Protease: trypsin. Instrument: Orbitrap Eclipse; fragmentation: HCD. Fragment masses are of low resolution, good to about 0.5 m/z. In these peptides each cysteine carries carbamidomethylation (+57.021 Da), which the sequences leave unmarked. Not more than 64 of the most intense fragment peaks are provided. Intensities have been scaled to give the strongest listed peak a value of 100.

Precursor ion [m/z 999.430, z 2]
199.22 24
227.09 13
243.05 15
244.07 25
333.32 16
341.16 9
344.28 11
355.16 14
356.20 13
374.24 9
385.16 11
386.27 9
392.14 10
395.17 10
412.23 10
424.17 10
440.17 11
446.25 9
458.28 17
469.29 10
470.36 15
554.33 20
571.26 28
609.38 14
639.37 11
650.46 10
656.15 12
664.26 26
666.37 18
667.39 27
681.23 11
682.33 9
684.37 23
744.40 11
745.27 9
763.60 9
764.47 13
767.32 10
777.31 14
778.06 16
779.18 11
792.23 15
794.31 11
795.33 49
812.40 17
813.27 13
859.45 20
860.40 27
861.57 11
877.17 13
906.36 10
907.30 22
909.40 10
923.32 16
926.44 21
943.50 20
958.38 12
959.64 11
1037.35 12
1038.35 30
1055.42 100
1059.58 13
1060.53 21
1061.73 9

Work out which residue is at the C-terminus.
Methionine, i.e. M.

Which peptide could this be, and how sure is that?
NTQNLLQMPYGCGEQNM
Est. probability: 98%

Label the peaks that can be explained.
ion	m/z
y(9)	1055.42
y(7)	795.33
y(9)-NH3	1038.35
b(5)	571.26
b(6)-NH3	667.39
b(6)	684.37
b(8)-NH3	926.44
b(5)-NH3	554.33
b(8)	943.50
b(6)-H2O	666.37
b(4)	458.28
b(7)	812.40
y(7)-H2O	777.31
y(8)	958.38
b(4)-H2O	440.17
b(3)	344.28
y(3)	392.14

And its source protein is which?
Alpha-2-macroglobulin (A2M, Q7SIH1, Bos taurus), residues 998 to 1014.

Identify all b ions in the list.
b3, b4, b5, b6, b7 and b8.

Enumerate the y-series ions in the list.
y3, y7, y8 and y9.

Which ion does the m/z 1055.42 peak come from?
m/z 1055.42 = y(9); the last 9 residues (PYGCGEQNM), charge 1+.